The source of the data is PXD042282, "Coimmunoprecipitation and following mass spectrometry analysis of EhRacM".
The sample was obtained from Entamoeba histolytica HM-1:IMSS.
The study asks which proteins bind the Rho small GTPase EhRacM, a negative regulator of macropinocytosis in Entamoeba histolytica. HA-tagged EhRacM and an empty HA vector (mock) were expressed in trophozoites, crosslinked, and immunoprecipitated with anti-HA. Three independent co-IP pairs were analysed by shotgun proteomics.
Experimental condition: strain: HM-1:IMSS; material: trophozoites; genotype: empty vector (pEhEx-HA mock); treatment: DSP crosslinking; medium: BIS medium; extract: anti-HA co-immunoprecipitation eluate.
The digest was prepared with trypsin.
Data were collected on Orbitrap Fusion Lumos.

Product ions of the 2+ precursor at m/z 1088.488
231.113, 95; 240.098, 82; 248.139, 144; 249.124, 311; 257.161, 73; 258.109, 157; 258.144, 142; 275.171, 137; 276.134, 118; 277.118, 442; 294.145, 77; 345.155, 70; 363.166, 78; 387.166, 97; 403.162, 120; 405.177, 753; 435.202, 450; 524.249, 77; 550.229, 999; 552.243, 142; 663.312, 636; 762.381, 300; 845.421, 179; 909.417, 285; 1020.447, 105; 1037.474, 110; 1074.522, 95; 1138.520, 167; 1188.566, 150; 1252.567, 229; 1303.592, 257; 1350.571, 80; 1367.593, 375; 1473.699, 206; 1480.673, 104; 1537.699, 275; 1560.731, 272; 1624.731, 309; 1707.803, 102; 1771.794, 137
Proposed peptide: FEQFSGLDNTQM[Oxidation]VIDC[Carbamidomethyl]QK
Match confidence: secure
Other candidates: none
Elemental formula: C92H142N24O33S2
Theoretical neutral mass: 2174.9613 Da
Matched intensity: 97%
Bond coverage: 15 of 17
Observed mass: 2174.961 Da
Order not fixed by the main ion series: F1-E2, Q17-K18
Matched peaks: {"internal-EQ-H2O": 240.10, "internal-QF-CO": 248.14, "a2": 249.12, "y2-H2O": 257.16, "internal-EQ": 258.11, "y2-NH3": 258.14, "y2": 275.17, "internal-QF": 276.13, "b2": 277.12, "internal-QFS-H2O": 345.16, "internal-QFS": 363.17, "b3-H2O": 387.17, "b3": 405.18, "y3": 435.20, "a4": 524.25, "y4": 550.23, "b4": 552.24, "y5": 663.31, "y6": 762.38, "y7-CH4SO": 845.42, "y7": 909.42, "b9-H2O": 1020.45, "y8": 1037.47, "y9-CH4SO": 1074.52, "y9": 1138.52, "y10-CH4SO": 1188.57, "y10": 1252.57, "y11-CH4SO": 1303.59, "y11-NH3": 1350.57, "y11": 1367.59, "y13-CH4SO": 1473.70, "y12": 1480.67, "y13": 1537.70, "y14-CH4SO": 1560.73, "y14": 1624.73, "y15-CH4SO": 1707.80, "y15": 1771.79}